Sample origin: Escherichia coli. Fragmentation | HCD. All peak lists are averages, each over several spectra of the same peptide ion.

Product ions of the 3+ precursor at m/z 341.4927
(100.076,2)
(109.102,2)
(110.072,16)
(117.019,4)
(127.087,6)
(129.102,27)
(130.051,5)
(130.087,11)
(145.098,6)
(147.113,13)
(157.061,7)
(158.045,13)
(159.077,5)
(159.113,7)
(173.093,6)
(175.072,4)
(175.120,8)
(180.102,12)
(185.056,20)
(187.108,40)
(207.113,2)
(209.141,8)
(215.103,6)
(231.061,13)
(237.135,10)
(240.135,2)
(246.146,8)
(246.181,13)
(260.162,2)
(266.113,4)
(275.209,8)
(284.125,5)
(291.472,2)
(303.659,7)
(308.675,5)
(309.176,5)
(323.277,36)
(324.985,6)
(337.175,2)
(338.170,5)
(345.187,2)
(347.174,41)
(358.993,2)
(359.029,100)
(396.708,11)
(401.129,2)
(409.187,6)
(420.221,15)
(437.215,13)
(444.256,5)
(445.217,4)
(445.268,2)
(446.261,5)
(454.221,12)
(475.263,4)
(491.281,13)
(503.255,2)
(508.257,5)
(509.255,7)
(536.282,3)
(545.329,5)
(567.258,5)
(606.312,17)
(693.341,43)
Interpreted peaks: 693.341 -> y6 | 347.174 -> y6++ | 129.102 -> y1-H2O | 606.312 -> y5 | 147.113 -> y1 | 491.281 -> y4 | 231.061 -> b2 | 454.221 -> y8++ | 396.708 -> y7++ | 130.087 -> y1-NH3 | 275.209 -> y2 | 246.146 -> y4++ | 303.659 -> y5++ | 338.170 -> y6-H2O++ | 445.217 -> y8-H2O++
Peptide: N[Deamidated]DVSDSEKK
Chance of being right: 99%
Modifications: deamidation on N1
Formula: C40H67N11O20
Calculated monoisotopic mass: 1021.4564 Da
Matched intensity: 34%
From protein: DNA protection during starvation protein (dps, P0ABT2)
Position in protein: 19-27
Organism: Escherichia coli
Order not fixed by the main ion series: S6-E7